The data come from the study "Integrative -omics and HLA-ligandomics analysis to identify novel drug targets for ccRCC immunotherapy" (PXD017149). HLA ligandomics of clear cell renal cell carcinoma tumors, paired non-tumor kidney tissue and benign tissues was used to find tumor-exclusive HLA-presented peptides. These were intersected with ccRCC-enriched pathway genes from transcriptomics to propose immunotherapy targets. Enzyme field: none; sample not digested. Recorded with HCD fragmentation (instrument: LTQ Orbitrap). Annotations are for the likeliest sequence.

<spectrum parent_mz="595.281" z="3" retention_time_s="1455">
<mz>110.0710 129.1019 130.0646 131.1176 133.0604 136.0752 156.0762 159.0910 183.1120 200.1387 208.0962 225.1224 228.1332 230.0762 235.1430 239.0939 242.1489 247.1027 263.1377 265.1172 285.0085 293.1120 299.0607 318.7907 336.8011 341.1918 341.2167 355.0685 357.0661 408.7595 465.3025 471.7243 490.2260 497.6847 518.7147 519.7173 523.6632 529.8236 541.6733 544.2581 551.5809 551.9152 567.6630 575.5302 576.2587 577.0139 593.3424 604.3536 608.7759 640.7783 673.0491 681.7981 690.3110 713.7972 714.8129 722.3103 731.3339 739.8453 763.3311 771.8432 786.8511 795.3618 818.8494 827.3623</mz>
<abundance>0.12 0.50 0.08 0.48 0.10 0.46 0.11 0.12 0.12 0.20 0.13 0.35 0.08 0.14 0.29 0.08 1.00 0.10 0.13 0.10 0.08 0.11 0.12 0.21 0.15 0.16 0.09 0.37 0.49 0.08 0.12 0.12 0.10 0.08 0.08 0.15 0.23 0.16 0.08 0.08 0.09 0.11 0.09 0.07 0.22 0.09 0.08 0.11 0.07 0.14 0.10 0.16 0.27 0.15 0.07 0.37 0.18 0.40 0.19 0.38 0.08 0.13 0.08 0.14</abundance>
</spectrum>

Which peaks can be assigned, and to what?
133.0604 = y1 +N, 247.1027 = y2 +N, 490.2260 = y4 +KD, 576.2587 = y10++, 640.7783 = y11++ +E, 722.3103 = y12++ +Y, 771.8432 = y13++ +V, 242.1489 = b2 +IQ, 341.2167 = b3 +V, 230.0762 = y2-NH3, 544.2581 = y10-CH4SO++, 608.7759 = y11-CH4SO++, 690.3110 = y12-CH4SO++, 713.7972 = y12-NH3++, 739.8453 = y13-CH4SO++, 763.3311 = y13-NH3++, 827.3623 = y14-NH3++, 225.1224 = b2-NH3, 136.0752 = imm. Y

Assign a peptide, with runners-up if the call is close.
IQVYEGERAM[+15.9949]TKDNN, almost certain, 99%